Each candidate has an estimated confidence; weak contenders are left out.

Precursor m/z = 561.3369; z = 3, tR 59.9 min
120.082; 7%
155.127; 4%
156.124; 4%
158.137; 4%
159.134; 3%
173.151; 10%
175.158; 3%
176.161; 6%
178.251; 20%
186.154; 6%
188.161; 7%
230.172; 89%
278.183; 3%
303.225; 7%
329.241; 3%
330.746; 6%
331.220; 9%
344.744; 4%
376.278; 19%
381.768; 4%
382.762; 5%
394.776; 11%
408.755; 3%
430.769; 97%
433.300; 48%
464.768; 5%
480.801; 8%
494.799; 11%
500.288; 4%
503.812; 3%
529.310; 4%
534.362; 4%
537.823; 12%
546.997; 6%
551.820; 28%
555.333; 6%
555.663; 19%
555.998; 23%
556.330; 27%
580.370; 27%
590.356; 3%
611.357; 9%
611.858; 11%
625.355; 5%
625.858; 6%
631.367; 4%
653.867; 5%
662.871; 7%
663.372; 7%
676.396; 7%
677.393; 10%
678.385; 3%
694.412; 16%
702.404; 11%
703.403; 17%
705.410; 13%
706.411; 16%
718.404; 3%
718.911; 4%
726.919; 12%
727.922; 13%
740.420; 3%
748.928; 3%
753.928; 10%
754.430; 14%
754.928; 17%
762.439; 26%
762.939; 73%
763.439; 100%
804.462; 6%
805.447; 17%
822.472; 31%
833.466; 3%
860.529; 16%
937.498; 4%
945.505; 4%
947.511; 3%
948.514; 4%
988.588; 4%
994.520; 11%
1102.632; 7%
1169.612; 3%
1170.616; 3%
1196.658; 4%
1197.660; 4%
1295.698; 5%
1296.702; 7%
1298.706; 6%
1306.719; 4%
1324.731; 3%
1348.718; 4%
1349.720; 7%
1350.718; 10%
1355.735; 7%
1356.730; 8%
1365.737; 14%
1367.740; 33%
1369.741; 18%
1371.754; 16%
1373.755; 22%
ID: [TMT6plex]-TK[TMT6plex]GDQNFGK[TMT6plex]
Match probability: 0.99
Mods: a TMT 6/10/11-plex tag on the N-terminus, a TMT 6/10/11-plex tag on K2 and a TMT 6/10/11-plex tag on K9
Chemical formula: C66[13C]12H127N16[15N]3O21
Calculated monoisotopic mass: 1680.9768 Da
Explained intensity: 44%
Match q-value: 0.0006
Protein's organism: Desulfitobacterium hafniense
Neutral mass: 1680.989 Da
Fragment assignments: imm. F at 120.08 | tag ion at 230.17 | a1 at 303.23 | b1 at 331.22 | b2++ at 344.74 | y1 at 376.28 | b4++ at 430.77 | y2 at 433.30 | b5++ at 494.80 | b6++ at 551.82 | parent-H2O+++ at 555.33 | parent-NH3+++ at 555.66 | parent-NH3+++ 13C at 556.00 | parent-NH3+++ 13C2 at 556.33 | y3 at 580.37 | b7++ at 625.36 | b7++ 13C at 625.86 | b8++ at 653.87 | y8++ at 676.40 | y4-NH3 at 677.39 | y4 at 694.41 | y5-NH3 at 805.45 | y5 at 822.47 | b4 at 860.53 | y6 at 937.50 | b5 at 988.59 | y7 at 994.52 | b6 at 1102.63 | b8 at 1306.72

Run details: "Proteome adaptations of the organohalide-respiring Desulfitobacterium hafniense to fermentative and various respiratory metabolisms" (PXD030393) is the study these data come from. The biological source of the sample is Desulfitobacterium hafniense DCB-2. Experimental condition: strain: DCB-2; material: cells; extract: OFF-Gel peptide fraction; fraction: 11. Protein digestion was performed with trypsin. Instrument: Orbitrap Fusion Lumos, HCD.